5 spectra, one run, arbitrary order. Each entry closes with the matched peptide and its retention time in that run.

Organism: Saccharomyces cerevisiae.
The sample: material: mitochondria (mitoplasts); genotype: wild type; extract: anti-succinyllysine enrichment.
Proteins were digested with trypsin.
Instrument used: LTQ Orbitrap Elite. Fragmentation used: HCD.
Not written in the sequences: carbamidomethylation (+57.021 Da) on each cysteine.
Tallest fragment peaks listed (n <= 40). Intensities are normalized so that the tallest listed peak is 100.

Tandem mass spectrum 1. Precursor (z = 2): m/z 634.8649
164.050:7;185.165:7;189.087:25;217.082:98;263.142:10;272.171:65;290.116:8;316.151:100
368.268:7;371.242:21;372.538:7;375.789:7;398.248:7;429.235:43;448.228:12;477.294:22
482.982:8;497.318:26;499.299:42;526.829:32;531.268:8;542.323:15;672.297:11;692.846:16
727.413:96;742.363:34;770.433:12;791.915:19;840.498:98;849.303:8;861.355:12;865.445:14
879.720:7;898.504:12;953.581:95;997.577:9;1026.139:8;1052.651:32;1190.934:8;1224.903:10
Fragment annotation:
m/z 189.087: a2
m/z 217.082: b2
m/z 272.171: y2
m/z 316.151: b3
m/z 371.242: y3
m/z 429.235: b4
m/z 477.294: y7++
m/z 499.299: y4
m/z 526.829: y8++
m/z 542.323: b5
m/z 727.413: y5
m/z 770.433: b6
m/z 840.498: y6
m/z 953.581: y7
m/z 1052.651: y8
Suggested sequence: SEVLIK[+100.0160]QVPR - 90%
RT: 98.3 min

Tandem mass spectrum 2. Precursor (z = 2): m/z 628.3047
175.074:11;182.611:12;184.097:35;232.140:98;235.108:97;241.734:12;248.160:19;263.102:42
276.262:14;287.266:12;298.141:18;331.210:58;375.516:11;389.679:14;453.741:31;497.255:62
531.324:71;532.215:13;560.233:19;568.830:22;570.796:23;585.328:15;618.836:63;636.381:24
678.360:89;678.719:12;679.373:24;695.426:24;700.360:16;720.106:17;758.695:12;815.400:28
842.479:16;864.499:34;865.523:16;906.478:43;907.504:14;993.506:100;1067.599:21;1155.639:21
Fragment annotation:
m/z 232.140: y2
m/z 235.108: a2
m/z 263.102: b2
m/z 331.210: y3
m/z 453.741: y7++
m/z 497.255: y8++
m/z 531.324: y5
m/z 560.233: b4-H2O
m/z 570.796: y9++
m/z 678.360: y6
m/z 842.479: y7-CH4SO
m/z 906.478: y7
m/z 993.506: y8
Suggested sequence: DFSK[+100.0160]M[+15.9949]SIVGR - 90%
RT: 102.2 min

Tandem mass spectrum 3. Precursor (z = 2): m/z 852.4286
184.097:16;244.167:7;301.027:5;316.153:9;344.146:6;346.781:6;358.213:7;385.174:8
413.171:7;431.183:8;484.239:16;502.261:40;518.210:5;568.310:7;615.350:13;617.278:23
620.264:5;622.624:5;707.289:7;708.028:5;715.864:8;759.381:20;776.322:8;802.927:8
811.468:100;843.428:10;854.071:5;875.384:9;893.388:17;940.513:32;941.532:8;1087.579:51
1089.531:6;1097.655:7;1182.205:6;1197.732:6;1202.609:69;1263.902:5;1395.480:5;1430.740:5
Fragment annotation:
m/z 244.167: y2
m/z 316.153: internal SK[+100.0160]
m/z 344.146: internal K[+100.0160]D
m/z 358.213: y3
m/z 484.239: b4-H2O
m/z 502.261: y5
m/z 518.210: internal SSK[+100.0160]D
m/z 568.310: internal PVIGSN
m/z 615.350: y6
m/z 617.278: b5
m/z 715.864: y12++
m/z 759.381: y13++
m/z 811.468: y8
m/z 843.428: precursor-H2O++
m/z 875.384: b7-H2O
m/z 893.388: b7
m/z 940.513: y9
m/z 1087.579: y10
m/z 1089.531: b9
m/z 1202.609: b10
m/z 1430.740: y12
Suggested sequence: VSSK[+100.0160]DFEPVIGSNPK - 90%
RT: 103.9 min

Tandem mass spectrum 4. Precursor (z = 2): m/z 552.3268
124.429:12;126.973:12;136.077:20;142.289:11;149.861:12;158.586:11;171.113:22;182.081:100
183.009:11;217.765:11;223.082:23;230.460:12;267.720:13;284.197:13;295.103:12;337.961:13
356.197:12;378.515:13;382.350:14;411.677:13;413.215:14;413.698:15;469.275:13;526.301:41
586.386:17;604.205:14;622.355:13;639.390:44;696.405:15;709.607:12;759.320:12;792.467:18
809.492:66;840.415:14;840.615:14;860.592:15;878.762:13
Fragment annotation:
m/z 136.077: Imm-Y
m/z 171.113: b2
m/z 182.081: y1
m/z 284.197: internal ILG
m/z 356.197: internal QNI
m/z 413.215: b4
m/z 469.275: internal QNII
m/z 526.301: b5
m/z 622.355: b6-NH3
m/z 639.390: b6
m/z 792.467: b8-NH3
m/z 809.492: b8
Suggested sequence: AVQNIILGIY - 99%
RT: 131.2 min

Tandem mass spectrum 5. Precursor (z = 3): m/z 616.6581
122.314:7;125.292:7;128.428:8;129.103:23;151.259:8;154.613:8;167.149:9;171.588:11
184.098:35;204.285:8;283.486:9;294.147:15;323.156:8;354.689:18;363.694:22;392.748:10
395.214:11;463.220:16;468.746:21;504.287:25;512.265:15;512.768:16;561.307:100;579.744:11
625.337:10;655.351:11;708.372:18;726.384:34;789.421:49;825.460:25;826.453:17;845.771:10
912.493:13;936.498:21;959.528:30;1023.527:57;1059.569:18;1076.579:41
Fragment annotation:
m/z 129.103: y1-H2O
m/z 294.147: y2
m/z 354.689: b7-H2O++
m/z 363.694: b7++
m/z 395.214: y6++
m/z 463.220: internal SFK[+100.0160]
m/z 468.746: y7++
m/z 504.287: y4
m/z 512.265: y8++
m/z 512.768: y8++ iso1
m/z 561.307: y5
m/z 625.337: b6
m/z 708.372: b7-H2O
m/z 726.384: b7
m/z 789.421: y6
m/z 825.460: b8
m/z 912.493: b9
m/z 936.498: y7
m/z 959.528: y8-CH4SO
m/z 1023.527: y8
Suggested sequence: GLKPNDTVSFK[+100.0160]GPIM[+15.9949]K - 90%
RT: 94.8 min